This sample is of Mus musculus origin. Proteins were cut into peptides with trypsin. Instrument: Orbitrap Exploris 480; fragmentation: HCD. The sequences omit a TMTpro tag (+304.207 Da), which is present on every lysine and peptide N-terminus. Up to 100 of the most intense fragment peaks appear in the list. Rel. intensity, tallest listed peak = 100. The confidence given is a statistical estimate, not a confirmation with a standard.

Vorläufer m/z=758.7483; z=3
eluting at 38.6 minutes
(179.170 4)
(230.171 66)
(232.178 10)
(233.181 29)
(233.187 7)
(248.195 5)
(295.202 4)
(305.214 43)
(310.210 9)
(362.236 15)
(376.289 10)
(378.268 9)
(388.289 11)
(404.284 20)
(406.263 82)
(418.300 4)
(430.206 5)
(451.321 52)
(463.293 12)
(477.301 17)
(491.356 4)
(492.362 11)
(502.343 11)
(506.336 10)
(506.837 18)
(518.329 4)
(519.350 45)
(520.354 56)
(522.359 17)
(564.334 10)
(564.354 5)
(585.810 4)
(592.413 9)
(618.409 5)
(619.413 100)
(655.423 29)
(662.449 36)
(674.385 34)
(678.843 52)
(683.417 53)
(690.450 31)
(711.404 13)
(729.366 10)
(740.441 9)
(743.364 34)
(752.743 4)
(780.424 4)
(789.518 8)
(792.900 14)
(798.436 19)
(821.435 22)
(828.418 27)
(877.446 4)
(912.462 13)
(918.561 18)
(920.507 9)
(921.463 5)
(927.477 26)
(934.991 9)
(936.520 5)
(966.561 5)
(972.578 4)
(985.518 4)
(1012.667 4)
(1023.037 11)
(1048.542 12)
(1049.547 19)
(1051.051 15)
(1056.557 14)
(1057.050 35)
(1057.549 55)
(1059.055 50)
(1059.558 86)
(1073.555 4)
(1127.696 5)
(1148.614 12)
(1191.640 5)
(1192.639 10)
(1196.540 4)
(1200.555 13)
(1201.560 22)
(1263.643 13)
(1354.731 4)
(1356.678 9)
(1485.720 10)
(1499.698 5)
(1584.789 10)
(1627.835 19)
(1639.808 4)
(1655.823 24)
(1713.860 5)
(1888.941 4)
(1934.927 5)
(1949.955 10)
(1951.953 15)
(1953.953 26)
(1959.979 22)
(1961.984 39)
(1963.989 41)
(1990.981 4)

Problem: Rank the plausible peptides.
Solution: TASFSESRADEVAPAK
Confidence in the match: confident

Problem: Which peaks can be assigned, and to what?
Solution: 305.214 (whole tag), 310.210 (y3(2+)), 378.268 (a1), 406.263 (b1), 430.206 (int. SRAD), 451.321 (y1), 477.301 (b2), 522.359 (y2), 564.334 (b3), 585.810 (b8(2+)), 619.413 (y3), 674.385 (y10(2+)), 678.843 (b10(2+)), 690.450 (y4), 711.404 (b4), 743.364 (b11(2+)), 752.743 (precursor-H2O(3+)), 780.424 (b5-H2O), 789.518 (y5), 792.900 (b12(2+)), 798.436 (b5), 828.418 (b13(2+)), 912.462 (b15(2+)), 918.561 (y6), 927.477 (b6), 934.991 (y15(2+)), 1356.678 (b10), 1485.720 (b11), 1584.789 (b12), 1627.835 (a13), 1655.823 (b13)

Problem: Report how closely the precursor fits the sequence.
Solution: The calculated m/z equals 758.7456; accordingly, the error equals +3.6 ppm.

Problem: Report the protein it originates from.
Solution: ATP-citrate synthase (Acly, Q91V92), residues 453 to 468.

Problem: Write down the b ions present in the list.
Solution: b1, b2, b3, b4, b5, b6, b8, b10, b11, b12, b13 and b15.